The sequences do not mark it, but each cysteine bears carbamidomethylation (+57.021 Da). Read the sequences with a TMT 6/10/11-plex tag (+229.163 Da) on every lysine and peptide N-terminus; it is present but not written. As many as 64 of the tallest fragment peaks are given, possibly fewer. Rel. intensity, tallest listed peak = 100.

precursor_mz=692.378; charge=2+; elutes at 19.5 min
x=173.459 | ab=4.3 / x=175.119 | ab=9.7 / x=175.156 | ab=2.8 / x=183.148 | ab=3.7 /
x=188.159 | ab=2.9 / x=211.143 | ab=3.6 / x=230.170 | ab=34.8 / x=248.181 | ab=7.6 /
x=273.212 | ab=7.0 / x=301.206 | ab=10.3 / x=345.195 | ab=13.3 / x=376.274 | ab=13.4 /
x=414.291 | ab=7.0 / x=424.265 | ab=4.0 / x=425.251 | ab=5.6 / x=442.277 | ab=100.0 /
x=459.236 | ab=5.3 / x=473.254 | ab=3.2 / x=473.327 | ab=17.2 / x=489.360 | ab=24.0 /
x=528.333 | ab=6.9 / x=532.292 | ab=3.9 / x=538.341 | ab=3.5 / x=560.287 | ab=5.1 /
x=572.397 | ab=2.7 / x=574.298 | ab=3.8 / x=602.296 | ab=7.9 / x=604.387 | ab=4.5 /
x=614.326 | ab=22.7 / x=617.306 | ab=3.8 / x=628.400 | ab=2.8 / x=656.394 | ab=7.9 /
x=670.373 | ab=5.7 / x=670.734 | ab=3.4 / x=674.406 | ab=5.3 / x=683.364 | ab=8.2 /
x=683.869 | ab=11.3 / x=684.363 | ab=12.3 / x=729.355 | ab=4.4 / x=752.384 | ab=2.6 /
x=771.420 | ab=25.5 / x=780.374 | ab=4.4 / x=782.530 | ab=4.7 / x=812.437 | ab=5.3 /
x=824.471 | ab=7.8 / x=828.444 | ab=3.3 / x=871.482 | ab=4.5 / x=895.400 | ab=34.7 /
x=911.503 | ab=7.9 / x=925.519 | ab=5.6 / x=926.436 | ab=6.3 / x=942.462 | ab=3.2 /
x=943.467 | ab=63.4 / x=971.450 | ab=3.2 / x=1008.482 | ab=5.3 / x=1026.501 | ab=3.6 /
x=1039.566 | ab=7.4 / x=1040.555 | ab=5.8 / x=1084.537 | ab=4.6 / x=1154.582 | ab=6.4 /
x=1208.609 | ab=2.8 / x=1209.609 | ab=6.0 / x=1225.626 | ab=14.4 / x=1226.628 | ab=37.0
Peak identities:
mz,ion
230.17,intact tag
345.20,b1
376.27,y1
459.24,b2
489.36,y2
532.29,a3
560.29,b3
604.39,y3
617.31,b4
683.87,prec-NH3^2
780.37,b5
824.47,y5
895.40,b6
925.52,y6
1008.48,b7
1039.57,y7
Putative IDs:
#1 DNTGYDLK, probability 0.99
Molecular formula: C55[13C]8H100N12[15N]2O20
Matched intensity: 27%
Bonds covered: 7 of 7
Neutral mass: 1382.741 Da
Probable co-eluting peptide: DQEPIVPK (2+, m/z 692.42): b2 473.25, y2 473.33, y3 572.40, b3 602.30, y5 782.53, b5 812.44, b6 911.50

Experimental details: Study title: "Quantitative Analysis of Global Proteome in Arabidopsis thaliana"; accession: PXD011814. organism=Arabidopsis thaliana. Recorded for this sample: material: seedling. Digest: trypsin. Fragmentation: HCD; instrument: Q Exactive.